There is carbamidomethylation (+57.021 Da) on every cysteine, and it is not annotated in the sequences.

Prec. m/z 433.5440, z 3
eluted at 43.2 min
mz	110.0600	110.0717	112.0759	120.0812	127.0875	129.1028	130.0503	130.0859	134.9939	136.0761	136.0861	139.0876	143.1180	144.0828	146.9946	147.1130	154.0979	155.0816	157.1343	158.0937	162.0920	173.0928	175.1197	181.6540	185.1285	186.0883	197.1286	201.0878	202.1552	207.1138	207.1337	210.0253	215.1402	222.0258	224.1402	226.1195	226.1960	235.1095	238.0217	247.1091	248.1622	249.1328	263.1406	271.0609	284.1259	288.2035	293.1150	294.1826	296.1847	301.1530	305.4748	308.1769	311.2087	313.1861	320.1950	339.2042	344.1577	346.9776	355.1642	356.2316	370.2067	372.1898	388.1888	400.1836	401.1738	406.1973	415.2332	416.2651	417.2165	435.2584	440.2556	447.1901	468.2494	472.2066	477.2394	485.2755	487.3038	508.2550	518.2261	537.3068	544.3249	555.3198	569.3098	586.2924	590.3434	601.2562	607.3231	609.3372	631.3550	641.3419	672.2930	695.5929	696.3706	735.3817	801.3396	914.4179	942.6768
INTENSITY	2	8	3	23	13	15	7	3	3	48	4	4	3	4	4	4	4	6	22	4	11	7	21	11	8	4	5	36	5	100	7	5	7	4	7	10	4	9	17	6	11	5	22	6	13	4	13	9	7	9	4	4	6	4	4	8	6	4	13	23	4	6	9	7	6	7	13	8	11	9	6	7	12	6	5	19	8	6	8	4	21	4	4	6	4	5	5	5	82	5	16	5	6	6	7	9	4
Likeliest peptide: AIAELEAEHCR [high]
Modifications: only the fixed ones
Elemental formula: C53H87N17O19S
Calculated monoisotopic mass: 1297.6085 Da
Intensity explained: 12%
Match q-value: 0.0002
Taxon: Mycobacterium tuberculosis
Residues the ladder does not order: A1-I2, A3-E4, H9-C10
Ion assignments: Imm-H 110.0717, a2 157.1343, y1-NH3 158.0937, y1 175.1197, b2 185.1285, y6^2 401.1738, y3 472.2066, y4 601.2562, b6-H2O 609.3372, y5 672.2930, y6 801.3396, y7 914.4179

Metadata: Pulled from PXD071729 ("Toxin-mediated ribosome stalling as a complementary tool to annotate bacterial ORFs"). The sample was sourced from Mycobacterium tuberculosis H37Rv. Proteins were proteolysed with trypsin. What were the spectra measured on? Orbitrap Eclipse.